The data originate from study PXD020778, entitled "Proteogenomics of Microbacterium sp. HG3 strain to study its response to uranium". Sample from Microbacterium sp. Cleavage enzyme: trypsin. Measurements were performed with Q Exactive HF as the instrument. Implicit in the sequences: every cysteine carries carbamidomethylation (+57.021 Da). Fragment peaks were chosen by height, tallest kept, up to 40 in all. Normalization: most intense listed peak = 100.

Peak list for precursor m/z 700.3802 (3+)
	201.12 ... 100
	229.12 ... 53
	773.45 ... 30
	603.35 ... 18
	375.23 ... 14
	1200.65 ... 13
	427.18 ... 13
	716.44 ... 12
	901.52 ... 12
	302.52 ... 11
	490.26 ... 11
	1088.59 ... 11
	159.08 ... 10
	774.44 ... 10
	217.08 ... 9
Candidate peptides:
1) DLDTVELILDAQGLLDSIR, fairly confident, 90%
PTMs: none
Monoisotopic mass: 2098.1158 Da
Explained intensity: 87%
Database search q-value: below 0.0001
Neutral mass: 2098.119 Da
Identified fragments: y3 at 375.23 | y4 at 490.26 | y5 at 603.35 | y6 at 716.44 | y7 at 773.45 | y8 at 901.52 | y11 at 1200.65 | b2 at 229.12 | b4-H2O at 427.18 | a2 at 201.12 | internal DT at 217.08